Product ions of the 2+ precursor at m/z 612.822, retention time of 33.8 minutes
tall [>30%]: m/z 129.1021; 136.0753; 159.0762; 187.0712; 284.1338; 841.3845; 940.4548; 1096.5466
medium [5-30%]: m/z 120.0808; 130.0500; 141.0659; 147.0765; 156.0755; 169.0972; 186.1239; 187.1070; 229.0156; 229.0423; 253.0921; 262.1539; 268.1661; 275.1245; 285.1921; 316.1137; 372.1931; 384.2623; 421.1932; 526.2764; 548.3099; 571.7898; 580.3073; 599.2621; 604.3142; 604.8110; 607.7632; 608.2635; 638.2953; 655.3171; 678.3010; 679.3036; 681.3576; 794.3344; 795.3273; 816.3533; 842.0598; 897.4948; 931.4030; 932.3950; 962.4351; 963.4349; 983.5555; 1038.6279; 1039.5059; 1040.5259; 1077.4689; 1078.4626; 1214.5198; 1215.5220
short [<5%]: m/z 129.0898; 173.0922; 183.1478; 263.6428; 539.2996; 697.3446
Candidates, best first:
1) KGVVC[+57.0215]TRIYE	very strong
PTMs: carbamidomethylation on C5 | Bond coverage: 7 of 9 | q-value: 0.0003
Identified fragments:
ion	m/z
y4	580.3073
y5	681.3576
y6	841.3845
y6^2+	421.1932
y7	940.4548
y8	1039.5059
y9	1096.5466
b2	186.1239
b3	285.1921
b4	384.2623
b9^2+	539.2996
y1-H2O	130.0500
b2-NH3	169.0972
b3-NH3	268.1661
b5-H2O	526.2764
b5-H2O^2+	263.6428
b8-NH3	897.4948
precursor-NH3^2+	604.3142
immonium Y	136.0753
precursor-NH3^2+ 13C	604.8110

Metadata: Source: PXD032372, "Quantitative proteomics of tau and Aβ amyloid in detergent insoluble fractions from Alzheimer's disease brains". The biological source of the sample is Homo sapiens. Digestion of the proteins employed Lys-N. The instrument in this experiment was Orbitrap Eclipse; ions were fragmented by HCD.